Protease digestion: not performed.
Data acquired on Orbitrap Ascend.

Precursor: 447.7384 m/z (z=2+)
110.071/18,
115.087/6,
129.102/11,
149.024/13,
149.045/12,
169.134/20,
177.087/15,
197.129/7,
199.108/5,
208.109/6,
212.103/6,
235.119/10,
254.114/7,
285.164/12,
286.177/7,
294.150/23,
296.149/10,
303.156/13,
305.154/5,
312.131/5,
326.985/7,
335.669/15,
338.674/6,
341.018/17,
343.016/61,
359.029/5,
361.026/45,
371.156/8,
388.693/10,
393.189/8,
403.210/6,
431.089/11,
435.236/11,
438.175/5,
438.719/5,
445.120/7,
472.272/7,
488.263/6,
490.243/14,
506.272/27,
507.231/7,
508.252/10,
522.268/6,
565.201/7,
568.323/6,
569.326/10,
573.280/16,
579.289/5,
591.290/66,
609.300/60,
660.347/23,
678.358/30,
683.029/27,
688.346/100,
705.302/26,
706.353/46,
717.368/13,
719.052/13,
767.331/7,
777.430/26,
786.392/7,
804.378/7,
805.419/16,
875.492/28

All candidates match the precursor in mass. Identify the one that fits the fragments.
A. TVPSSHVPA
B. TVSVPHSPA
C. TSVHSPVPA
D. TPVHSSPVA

Answer: D, TPVHSSPVA. b and y ions matched: 5 for A, 3 for B, 5 for C and 9 for D.

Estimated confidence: 0.99
Explained peaks: {"b7-H2O": 688.346, "b6-H2O": 591.290, "b6": 609.300, "b7": 706.353, "y7-H2O": 678.358, "a8": 777.430, "imm(H)": 110.071, "b8": 805.419, "b4": 435.236, "int PVHSS": 508.252, "b6-H2O²⁺": 296.149, "y3": 286.177, "b5": 522.268, "b8²⁺": 403.210, "b2": 199.108, "y6-H2O": 579.289, "b6²⁺": 305.154, "int HSS": 312.131}